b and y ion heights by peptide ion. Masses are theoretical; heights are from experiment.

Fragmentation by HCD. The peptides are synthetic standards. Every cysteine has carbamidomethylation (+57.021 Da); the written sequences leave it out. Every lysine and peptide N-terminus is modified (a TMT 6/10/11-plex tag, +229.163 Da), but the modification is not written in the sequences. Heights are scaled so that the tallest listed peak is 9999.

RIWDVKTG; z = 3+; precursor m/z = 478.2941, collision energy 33
177.087 (1400) y2
193.639 (500) b1(2+)
250.181 (200) b2(2+)
343.221 (300) b3(2+)
386.271 (700) b1
400.734 (9999) b4(2+)
450.269 (600) b5(2+)
499.355 (100) b2
534.345 (2800) y3
628.898 (500) b6(2+)
633.413 (3401) y4
748.440 (700) y5
800.462 (600) b4
899.530 (200) b5
934.520 (200) y6
1047.604 (100) y7

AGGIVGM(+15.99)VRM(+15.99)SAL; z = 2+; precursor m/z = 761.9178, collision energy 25
132.102 (357) y1
301.207 (9999) b1
358.229 (3215) b2
415.250 (2500) b3
437.206 (893) y4
528.334 (7499) b4
543.818 (6249) b9(2+)
593.308 (1250) y5
617.336 (1964) b10(2+)
627.403 (8393) b5
660.852 (3928) b11(2+)
684.424 (5000) b6
692.376 (1428) y6
696.370 (9643) b12(2+)
831.460 (1608) b7
896.433 (2322) y8
930.528 (1428) b8
995.501 (2322) y9
1222.628 (2322) y12

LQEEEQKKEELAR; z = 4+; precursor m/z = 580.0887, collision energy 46
175.119 (9999) y1
246.156 (1300) y2
343.254 (5297) b1
359.240 (3100) y3
471.313 (4199) b2
487.305 (1300) y8(3+)
487.795 (500) y6(2+)
488.283 (2800) y4
530.319 (300) y9(3+)
567.677 (300) b8(3+)
600.355 (3899) b3
610.691 (500) b9(3+)
616.347 (900) y11(3+)
617.325 (1600) y5
653.705 (1300) b10(3+)
659.034 (200) y12(3+)
672.382 (900) b7(2+)
691.400 (200) b11(3+)
715.079 (700) b12(3+)
729.398 (2800) b4
794.975 (300) y9(2+)
858.441 (1999) b5
924.017 (500) y11(2+)
974.583 (400) y6
986.499 (1300) b6
988.047 (400) y12(2+)

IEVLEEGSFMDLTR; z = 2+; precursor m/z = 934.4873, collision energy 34
175.119 (4399) y1
276.167 (1100) y2
343.254 (6699) b1
389.251 (8197) y3
472.297 (9999) b2
504.278 (600) y4
571.365 (6298) b3
635.318 (500) y5
684.449 (4299) b4
782.387 (400) y6
813.492 (3798) b5
869.419 (600) y7
926.440 (3999) y8
942.535 (3300) b6
999.556 (1100) b7
1055.483 (2500) y9
1086.588 (1700) b8
1184.525 (2300) y10
1233.656 (800) b9
1297.609 (3601) y11
1364.697 (500) b10
1396.678 (2700) y12
1479.724 (1999) b11
1525.720 (3200) y13
1592.808 (200) b12

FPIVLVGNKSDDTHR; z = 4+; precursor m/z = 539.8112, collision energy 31
175.119 (800) y1
377.239 (1800) b1
413.226 (800) y3
420.216 (300) y9(3+)
453.239 (800) y10(3+)
474.291 (300) b2
490.934 (200) y11(3+)
528.253 (600) y4
544.288 (300) y7(2+)
587.375 (4399) b3
601.310 (1300) y8(2+)
629.820 (9999) y9(2+)
643.279 (100) y5
679.355 (6298) y10(2+)
686.444 (6000) b4
730.311 (700) y6
735.897 (5097) y11(2+)
785.431 (1200) y12(2+)
799.528 (2700) b5

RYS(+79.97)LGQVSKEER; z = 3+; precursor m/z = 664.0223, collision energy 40
175.119 (9999) y1
193.639 (800) b1(2+)
275.171 (400) b2(2+)
304.162 (8100) y2
386.271 (3100) b1
395.735 (400) y4(2+)
433.204 (300) y3
439.251 (400) y5(2+)
443.723 (200) b5(2+)
488.785 (600) y6(2+)
549.335 (1000) b2
552.814 (300) y7(2+)
581.325 (1400) y8(2+)
637.867 (1100) y9(2+)
790.462 (800) y4
843.953 (300) b10(2+)
877.494 (3401) y5
976.562 (300) y6
1161.642 (400) y8

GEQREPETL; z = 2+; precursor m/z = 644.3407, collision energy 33
132.102 (600) y1
233.150 (3999) y2
287.192 (900) b1
350.701 (2700) b4(2+)
415.222 (9101) b5(2+)
416.234 (7699) b2
459.245 (3401) y4
463.748 (800) b6(2+)
501.249 (400) y8(2+)
528.270 (9999) b7(2+)
544.293 (1200) b3
578.793 (5097) b8(2+)
700.394 (900) b4
829.437 (1100) b5
872.447 (3501) y7
1001.490 (600) y8
1055.532 (500) b7

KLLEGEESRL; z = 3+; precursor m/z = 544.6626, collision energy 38
132.102 (1300) y1
288.203 (700) y2
294.218 (6201) b1(2+)
350.760 (6298) b2(2+)
375.235 (9999) y3
407.302 (4599) b3(2+)
471.823 (5200) b4(2+)
500.334 (3200) b5(2+)
504.278 (2099) y4
564.855 (7997) b6(2+)
587.428 (600) b1
629.376 (9501) b7(2+)
633.320 (400) y5
672.892 (2800) b8(2+)
690.342 (4199) y6
700.512 (400) b2
819.384 (3701) y7
932.468 (1999) y8
1045.552 (1000) y9
1128.703 (300) b6

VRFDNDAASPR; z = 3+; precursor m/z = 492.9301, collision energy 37
175.119 (2500) y1
243.174 (1300) b2(2+)
272.172 (1500) y2
329.239 (1000) b1
359.204 (2099) y3
374.221 (7597) b4(2+)
430.241 (4099) y4
431.243 (1200) b5(2+)
485.340 (200) b2
488.756 (9999) b6(2+)
501.278 (7997) y5
524.275 (3701) b7(2+)
559.793 (3000) b8(2+)
574.776 (300) y10(2+)
603.309 (1999) b9(2+)
616.305 (1600) y6
651.836 (800) b10(2+)
730.348 (3701) y7
747.435 (500) b4
845.375 (800) y8
976.505 (800) b6
992.443 (1300) y9
1047.542 (700) b7
1118.579 (300) b8

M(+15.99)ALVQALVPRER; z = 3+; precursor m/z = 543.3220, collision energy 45
175.119 (9999) y1
279.161 (2927) y4(2+)
304.162 (2317) y2
328.696 (1219) y5(2+)
377.206 (2805) b1
420.756 (975) y7(2+)
448.243 (6342) b2
460.263 (366) y3
484.785 (1219) y8(2+)
534.320 (1586) y9(2+)
557.315 (6586) y4
561.327 (6830) b3
590.862 (854) y10(2+)
626.380 (2561) y11(2+)
656.384 (2195) y5
660.395 (2927) b4
769.468 (2195) y6
788.454 (1219) b5
840.505 (2561) y7
859.491 (610) b6
968.564 (2317) y8
972.575 (122) b7
1067.632 (975) y9
1180.716 (122) y10
1251.753 (366) y11

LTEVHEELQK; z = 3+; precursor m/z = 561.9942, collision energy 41
343.254 (1000) b1
376.276 (3401) y1
405.240 (2900) b5(2+)
444.302 (1300) b2
469.761 (1899) b6(2+)
504.334 (2800) y2
506.785 (300) y6(2+)
534.282 (1200) b7(2+)
573.345 (9999) b3
590.824 (100) b8(2+)
617.418 (2199) y3
672.413 (8300) b4
746.461 (1600) y4
809.472 (400) b5
875.504 (1600) y5
938.514 (100) b6
1012.562 (200) y6
1067.557 (200) b7

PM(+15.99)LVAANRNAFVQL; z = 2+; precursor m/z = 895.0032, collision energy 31
132.102 (500) y1
260.160 (1250) y2
359.229 (250) y3
474.258 (500) b2
549.818 (500) b8(2+)
587.342 (750) b3
601.836 (750) y11(2+)
606.840 (500) b9(2+)
642.358 (750) b10(2+)
686.411 (1250) b4
715.892 (1750) b11(2+)
757.448 (750) b5
765.427 (2250) b12(2+)
828.485 (1999) b6
829.456 (9999) b13(2+)
942.528 (250) b7
1032.558 (750) y9
1103.596 (1750) y10
1202.664 (1250) y11
1315.748 (500) y12

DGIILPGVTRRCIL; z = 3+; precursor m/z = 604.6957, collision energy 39
132.102 (300) y1
345.197 (1700) b1
402.219 (1600) b2
409.737 (100) y6(2+)
459.271 (200) y7(2+)
515.303 (9999) b3
536.308 (1400) y9(2+)
561.318 (600) y4
592.850 (600) y10(2+)
626.385 (400) b10(2+)
628.387 (8197) b4
649.392 (500) y11(2+)
705.934 (200) y12(2+)
717.419 (100) y5
734.445 (2900) y13(2+)
741.471 (1899) b5
1071.609 (800) y9
1184.693 (100) y10